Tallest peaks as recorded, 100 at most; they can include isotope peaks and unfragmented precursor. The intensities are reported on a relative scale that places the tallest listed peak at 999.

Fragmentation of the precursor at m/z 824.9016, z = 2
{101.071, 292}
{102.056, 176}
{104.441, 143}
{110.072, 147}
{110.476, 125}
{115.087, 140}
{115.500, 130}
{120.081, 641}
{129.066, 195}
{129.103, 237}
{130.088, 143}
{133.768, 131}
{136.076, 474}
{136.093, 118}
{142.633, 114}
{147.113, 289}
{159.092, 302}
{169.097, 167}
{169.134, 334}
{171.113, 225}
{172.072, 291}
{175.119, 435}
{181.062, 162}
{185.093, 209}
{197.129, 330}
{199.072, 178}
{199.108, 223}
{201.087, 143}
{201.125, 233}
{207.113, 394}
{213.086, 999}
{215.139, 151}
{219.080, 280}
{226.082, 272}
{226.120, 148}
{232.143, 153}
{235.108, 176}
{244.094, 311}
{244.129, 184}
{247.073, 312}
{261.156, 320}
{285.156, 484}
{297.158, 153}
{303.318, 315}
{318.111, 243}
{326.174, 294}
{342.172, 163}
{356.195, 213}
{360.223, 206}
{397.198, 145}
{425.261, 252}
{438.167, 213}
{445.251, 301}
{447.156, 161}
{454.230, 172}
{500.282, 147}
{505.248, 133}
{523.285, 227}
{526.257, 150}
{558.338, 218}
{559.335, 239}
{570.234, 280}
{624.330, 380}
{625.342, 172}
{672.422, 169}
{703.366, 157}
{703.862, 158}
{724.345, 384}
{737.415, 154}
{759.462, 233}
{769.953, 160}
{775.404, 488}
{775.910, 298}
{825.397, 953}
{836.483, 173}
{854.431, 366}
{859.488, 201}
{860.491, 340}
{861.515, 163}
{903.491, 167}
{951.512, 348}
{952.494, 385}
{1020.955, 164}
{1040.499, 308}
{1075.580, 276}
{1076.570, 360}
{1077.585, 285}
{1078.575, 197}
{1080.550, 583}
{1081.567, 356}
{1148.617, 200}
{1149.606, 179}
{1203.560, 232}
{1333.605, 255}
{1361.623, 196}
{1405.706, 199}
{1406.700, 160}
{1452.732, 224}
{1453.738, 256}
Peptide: ENPDIEDVITYVNK (probable, 90%)
Modified residues: none
Precursor error: -6.4 ppm
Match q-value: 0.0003
Precursor neutral mass: 1647.789 Da
Peak annotations:
102.056 → a1
129.103 → y1-H2O
130.088 → y1-NH3
136.076 → immonium Y
147.113 → y1
226.082 → b2-H2O
244.094 → b2
244.129 → y2-NH3
261.156 → y2
360.223 → y3
438.167 → b4-H2O
523.285 → y4
570.234 → PDIED internal
624.330 → y5
703.366 → y12^2+
703.862 → y12^2+ isotope
737.415 → y6
836.483 → y7
951.512 → y8
1080.550 → y9
1405.706 → y12
1406.700 → y12 isotope

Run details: The sample was digested using trypsin. Fragmentation type: HCD.